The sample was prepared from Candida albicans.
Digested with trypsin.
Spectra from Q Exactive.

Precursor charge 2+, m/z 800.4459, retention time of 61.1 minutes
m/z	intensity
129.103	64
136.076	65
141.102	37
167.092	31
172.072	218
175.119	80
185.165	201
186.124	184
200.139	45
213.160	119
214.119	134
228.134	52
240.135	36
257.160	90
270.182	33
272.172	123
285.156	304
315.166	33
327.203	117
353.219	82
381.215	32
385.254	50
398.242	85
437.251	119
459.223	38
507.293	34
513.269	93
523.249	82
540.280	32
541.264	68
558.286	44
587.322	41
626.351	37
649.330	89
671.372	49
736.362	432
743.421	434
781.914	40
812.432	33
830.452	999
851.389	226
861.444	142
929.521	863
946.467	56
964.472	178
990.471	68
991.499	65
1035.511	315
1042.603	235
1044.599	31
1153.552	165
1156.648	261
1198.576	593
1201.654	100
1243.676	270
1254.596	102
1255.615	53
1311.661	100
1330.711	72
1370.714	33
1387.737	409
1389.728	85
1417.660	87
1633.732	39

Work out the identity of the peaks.
175.119 = y1 | 272.172 = y2 | 385.254 = y3 | 743.421 = y6 | 830.452 = y7 | 929.521 = y8 | 1042.603 = y9 | 1156.648 = y10 | 1243.676 = y11 | 1330.711 = y12 | 1387.737 = y13 | 213.160 = b2 | 270.182 = b3 | 558.286 = b6 | 671.372 = b7 | 1370.714 = y13-NH3 | 540.280 = b6-H2O | 541.264 = b6-NH3 | 185.165 = a2 | 200.139 = internal NL-CO | 228.134 = internal NL | 315.166 = internal SNL

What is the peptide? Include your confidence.
#1 LVGSSNLVSPNFLPR, 99%
Looks chimeric with: NVLALSVATDYTYEGSEAVKDR [z=3] - 214.119 = b2 | 327.203 = b3 | 398.242 = b4 | 861.444 = y8 | 1153.552 = y10 | 1254.596 = y11 | 1417.660 = y12 | 1633.732 = y14